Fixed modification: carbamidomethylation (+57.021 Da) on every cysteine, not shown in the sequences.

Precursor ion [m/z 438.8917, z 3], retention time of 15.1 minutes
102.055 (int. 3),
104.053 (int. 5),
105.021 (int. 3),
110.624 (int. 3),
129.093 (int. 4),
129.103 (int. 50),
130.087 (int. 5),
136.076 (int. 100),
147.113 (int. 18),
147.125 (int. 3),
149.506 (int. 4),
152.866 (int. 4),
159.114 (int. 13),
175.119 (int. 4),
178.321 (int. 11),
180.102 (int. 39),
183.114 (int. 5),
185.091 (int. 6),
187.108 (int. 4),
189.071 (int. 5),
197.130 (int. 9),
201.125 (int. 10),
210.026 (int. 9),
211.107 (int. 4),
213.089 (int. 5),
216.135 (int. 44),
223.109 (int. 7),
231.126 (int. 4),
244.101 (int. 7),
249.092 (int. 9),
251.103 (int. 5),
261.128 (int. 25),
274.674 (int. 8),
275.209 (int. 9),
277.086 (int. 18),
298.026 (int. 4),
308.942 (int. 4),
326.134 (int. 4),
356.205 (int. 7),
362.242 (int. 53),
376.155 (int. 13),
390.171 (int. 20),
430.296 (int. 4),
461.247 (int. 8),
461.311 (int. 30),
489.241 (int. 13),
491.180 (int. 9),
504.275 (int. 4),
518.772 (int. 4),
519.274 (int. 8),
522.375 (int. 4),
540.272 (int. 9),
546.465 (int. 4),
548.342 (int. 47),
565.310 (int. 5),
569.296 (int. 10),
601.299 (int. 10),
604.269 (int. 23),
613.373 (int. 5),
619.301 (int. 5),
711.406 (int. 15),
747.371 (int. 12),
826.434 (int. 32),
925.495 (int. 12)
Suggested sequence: IM(ox)EVDYSVSKK 99%
Modified residues: oxidation on M2 | Chemical formula: C57H95N13O20S | Theoretical neutral mass: 1313.6537 Da | Backbone bonds with an ion: 10 of 10 | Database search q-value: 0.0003 | Protein: Insulin-like growth factor 2 mRNA-binding protein 2 (IGF2BP2, Q9Y6M1) | Position in protein: 68-78 | Protein's organism: Homo sapiens | Measured neutral mass: 1313.653 Da | Residues whose order the peaks leave open: none
Peak identities: imm(E) = 102.055 | imm(M) = 104.053 | y1-H2O = 129.103 | y1-NH3 = 130.087 | imm(Y) = 136.076 | y1 = 147.113 | internal SV-CO = 159.114 | internal SV = 187.108 | b2-CH4SO = 197.130 | internal SK = 216.135 | internal YS-CO = 223.109 | internal M(ox)E-CO = 249.092 | internal YS = 251.103 | b2 = 261.128 | y5++ = 274.674 | y2 = 275.209 | internal M(ox)E = 277.086 | y6++ = 356.205 | y3 = 362.242 | internal M(ox)EV = 376.155 | b3 = 390.171 | a4 = 461.247 | y4 = 461.311 | b4 = 489.241 | internal M(ox)EVD = 491.180 | y9-H2O++ = 518.772 | b5-CH4SO = 540.272 | y5 = 548.342 | y10-CH4SO++ = 569.296 | y10++ = 601.299 | b5 = 604.269 | y6 = 711.406 | y7 = 826.434 | y8 = 925.495

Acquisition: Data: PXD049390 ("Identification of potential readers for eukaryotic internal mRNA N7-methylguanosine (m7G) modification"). This one is from Homo sapiens. The sample: strain: HepG2; material: cell lysate; extract: biotinylated RNA probe streptavidin pull-down; fraction: gel band 04. Enzyme used for proteolysis: trypsin. The mass spectrometer was Orbitrap Fusion Lumos.